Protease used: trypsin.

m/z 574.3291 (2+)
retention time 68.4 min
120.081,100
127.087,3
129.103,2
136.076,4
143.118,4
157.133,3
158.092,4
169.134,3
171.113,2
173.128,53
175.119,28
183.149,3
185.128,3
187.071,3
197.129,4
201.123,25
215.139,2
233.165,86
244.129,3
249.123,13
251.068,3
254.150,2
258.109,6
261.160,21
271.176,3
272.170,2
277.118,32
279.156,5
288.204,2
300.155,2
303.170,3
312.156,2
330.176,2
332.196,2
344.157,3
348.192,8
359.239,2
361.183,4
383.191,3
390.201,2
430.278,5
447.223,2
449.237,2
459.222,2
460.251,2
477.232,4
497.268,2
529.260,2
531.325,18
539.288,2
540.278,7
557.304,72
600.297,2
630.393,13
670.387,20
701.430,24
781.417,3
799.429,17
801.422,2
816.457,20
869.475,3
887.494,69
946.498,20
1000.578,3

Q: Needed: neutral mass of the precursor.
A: That works out to 1146.644 Da: (m/z − 1.00728) × 2.

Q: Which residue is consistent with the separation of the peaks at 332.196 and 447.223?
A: The two peaks differ by 115.027; this matches aspartate (D), residue mass 115.027.

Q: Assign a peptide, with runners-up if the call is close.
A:
1) FIADAVTAALR - firm, 99%

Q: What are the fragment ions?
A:
m/z 120.081: immonium F
m/z 233.165: a2
m/z 887.494: y9
m/z 175.119: y1
m/z 701.430: y7
m/z 261.160: b2
m/z 816.457: y8
m/z 531.325: y5
m/z 799.429: y8-17
m/z 630.393: y6
m/z 258.109: int. ADA
m/z 430.278: y4
m/z 143.118: int. AV-28
m/z 158.092: y1-17
m/z 1000.578: y10
m/z 271.176: y2-17
m/z 185.128: int. IA
m/z 244.129: int. TAA
m/z 157.133: int. IA-28
m/z 187.071: int. AD
m/z 869.475: y9-18
m/z 447.223: b4
m/z 359.239: y3
m/z 171.113: int. AV
m/z 332.196: b3
m/z 288.204: y2
m/z 300.155: int. IAD
Looks chimeric with: SLFEIPVGER (2+), giving b2 201.123, b3 348.192, y3 361.183, y4 460.251, b4 477.232, y5 557.304, y6 670.387, y8 946.498